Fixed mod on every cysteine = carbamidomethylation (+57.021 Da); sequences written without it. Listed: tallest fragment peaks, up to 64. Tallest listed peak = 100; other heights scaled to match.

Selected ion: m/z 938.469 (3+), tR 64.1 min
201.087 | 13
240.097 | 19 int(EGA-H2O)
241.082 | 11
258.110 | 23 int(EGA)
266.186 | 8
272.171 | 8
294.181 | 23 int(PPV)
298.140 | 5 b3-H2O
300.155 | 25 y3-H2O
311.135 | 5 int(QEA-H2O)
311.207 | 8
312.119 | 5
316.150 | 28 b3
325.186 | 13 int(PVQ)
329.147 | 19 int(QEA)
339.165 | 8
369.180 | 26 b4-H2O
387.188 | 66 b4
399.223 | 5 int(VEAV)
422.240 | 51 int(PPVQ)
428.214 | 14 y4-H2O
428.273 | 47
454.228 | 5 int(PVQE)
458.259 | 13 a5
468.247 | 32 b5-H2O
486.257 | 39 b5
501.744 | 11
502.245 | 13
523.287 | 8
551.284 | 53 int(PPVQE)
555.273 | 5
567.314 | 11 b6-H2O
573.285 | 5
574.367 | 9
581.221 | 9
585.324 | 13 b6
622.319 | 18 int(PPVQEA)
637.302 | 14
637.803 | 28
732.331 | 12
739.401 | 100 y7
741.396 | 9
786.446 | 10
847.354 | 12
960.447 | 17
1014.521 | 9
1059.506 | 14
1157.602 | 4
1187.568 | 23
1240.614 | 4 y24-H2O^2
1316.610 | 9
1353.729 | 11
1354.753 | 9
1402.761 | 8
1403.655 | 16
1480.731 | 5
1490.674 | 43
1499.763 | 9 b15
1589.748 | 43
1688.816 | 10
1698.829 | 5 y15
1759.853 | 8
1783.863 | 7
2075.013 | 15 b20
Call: SVEAVVSSEGAVIDRPEGYEPPVQEAV
Certainty: 0.90
PTMs: none | Theoretical neutral mass: 2812.3767 Da | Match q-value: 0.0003 | Species: Drosophila melanogaster | Neutral mass: 2812.385 Da

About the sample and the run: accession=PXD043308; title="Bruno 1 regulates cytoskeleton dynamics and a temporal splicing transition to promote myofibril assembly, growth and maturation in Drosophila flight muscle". The sample comes from Drosophila melanogaster. Sample details: material: flight muscle. The digestion used trypsin. The peptide ions were fragmented by HCD; the mass spectrometer was Q Exactive HF.